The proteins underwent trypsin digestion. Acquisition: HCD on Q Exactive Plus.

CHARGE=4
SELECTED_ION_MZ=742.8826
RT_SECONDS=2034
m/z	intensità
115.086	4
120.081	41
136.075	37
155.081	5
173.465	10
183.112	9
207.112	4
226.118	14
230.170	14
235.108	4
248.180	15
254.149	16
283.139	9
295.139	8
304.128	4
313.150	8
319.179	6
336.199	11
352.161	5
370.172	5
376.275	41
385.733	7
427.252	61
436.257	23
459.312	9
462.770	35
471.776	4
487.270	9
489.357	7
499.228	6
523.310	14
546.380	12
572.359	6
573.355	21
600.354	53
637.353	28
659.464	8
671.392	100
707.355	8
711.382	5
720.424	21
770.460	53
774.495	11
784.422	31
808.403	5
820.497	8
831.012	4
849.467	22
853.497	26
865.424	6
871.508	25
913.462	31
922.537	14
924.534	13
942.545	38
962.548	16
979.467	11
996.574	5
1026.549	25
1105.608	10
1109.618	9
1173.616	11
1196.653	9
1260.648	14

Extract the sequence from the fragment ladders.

The precursor is at m/z 742.8826, its charge is 4+, and its neutral mass is 2967.501 Da.

y ladder (C-terminus first), start = water + proton (19.018):
y1 376.275: +357.257 = K(+229.16)
y2 523.310: +147.035 = M(+15.99)
y3 637.353: +114.043 = N
y4 784.422: +147.069 = F
y5 913.462: +129.040 = E
y6 1026.549: +113.087 = L/I
y7 1173.616: +147.067 = F
y8 1260.648: +87.032 = S
Gap between the last y ion and the whole peptide (MH+): 1707.86 = a gap that this step does not resolve

For the b series, read from the N-terminus and start from a proton (1.007):
b 487.270: +486.263 = a gap (could be A + W, or C(+57.02) + P, or E + Q, after taking off the terminal +229.16, in either order)
b 600.354: +113.084 = L/I
b 671.392: +71.038 = A
b 770.460: +99.068 = V
b 871.508: +101.048 = T
b 942.545: +71.037 = A
b 1105.608: +163.063 = Y

Across the two ladders, b 1105.608 to the complement of y 1260.648: 603.26 = a gap that this step does not resolve

The steps fix [486.263]LAVTAY[603.26]SFLEFNM[Oxidation]K[TMT6plex], where a mass stands for residues that they leave open. I and L are not distinguished.

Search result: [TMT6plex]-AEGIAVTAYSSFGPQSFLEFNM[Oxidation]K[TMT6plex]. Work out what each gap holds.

[TMT6plex]-AEG accounts for the 486.263 gap (calc. 486.264).
SSFGPQ accounts for the 603.26 gap (calc. 603.265).
Its calculated mass is 2967.509 Da, and the precursor gives 2967.501.

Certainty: 99%
Explained peaks: imm(F) (120.081); imm(Y) (136.075); internal GP (155.081); internal AY-CO (207.112); internal PQ (226.118); intact tag (230.170); internal AY (235.108); internal GPQ (283.139); internal PQS-H2O (295.139); internal PQS (313.150); y3^2+ (319.179); internal GPQS (370.172); y1 (376.275); y2-CH4SO (459.312); b3 (487.270); y2 (523.310); a4 (572.359); y3-CH4SO (573.355); b4 (600.354); y3 (637.353); b5 (671.392); y4-CH4SO (720.424); b6 (770.460); y4 (784.422); y5-CH4SO (849.467); b7-H2O (853.497); b7 (871.508); y5 (913.462); b8-H2O (924.534); b8 (942.545); y6-CH4SO (962.548); y6 (1026.549); b9 (1105.608); y7-CH4SO (1109.618); y7 (1173.616); y8-CH4SO (1196.653); y8 (1260.648)